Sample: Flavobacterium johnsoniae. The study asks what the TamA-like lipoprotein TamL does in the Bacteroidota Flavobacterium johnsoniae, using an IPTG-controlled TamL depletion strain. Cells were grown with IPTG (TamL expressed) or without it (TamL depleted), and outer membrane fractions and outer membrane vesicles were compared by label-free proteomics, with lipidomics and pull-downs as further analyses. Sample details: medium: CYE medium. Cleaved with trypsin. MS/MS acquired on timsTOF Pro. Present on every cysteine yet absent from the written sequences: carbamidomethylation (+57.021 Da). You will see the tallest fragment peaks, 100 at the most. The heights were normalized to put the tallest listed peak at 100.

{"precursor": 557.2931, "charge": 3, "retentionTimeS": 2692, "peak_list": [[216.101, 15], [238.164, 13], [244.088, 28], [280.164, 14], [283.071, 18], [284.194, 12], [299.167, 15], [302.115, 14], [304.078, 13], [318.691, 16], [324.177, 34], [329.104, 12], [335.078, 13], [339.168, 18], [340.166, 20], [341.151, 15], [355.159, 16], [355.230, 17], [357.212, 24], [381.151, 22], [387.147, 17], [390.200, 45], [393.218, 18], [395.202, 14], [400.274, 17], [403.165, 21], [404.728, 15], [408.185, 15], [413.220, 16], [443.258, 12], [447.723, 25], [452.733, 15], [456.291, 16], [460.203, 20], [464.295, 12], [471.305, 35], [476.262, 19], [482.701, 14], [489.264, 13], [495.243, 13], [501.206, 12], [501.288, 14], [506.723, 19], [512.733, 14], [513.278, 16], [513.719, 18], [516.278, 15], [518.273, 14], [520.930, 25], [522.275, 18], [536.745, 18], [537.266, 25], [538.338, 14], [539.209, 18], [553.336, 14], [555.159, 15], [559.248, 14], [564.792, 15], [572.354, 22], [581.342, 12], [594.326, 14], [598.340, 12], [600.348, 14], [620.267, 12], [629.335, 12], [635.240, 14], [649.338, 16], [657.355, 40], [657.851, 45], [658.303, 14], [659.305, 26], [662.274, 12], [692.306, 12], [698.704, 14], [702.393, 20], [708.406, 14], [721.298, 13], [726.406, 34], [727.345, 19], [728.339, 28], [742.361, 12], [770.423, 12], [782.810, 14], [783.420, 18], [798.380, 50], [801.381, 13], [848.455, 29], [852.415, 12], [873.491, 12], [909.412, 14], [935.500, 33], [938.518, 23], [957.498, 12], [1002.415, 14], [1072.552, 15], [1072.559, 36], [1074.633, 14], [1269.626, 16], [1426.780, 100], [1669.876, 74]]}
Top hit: DQLGALHSFETAPKR (very high)
Modified residues: none; Monoisotopic mass: 1668.8584 Da; Bond coverage: 8 of 14; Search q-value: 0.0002; Taxon: Flavobacterium johnsoniae; Observed mass: 1668.857 Da
Peaks accounted for:
a2 216.101
b2 244.088
b3-18 339.168
y3 400.274
y4 471.305
y5 572.354
y12(2+) 657.355
y12(2+) M+1 657.851
y7 848.455
y8 935.500
y9 1072.552
y13 1426.780
parent 1669.876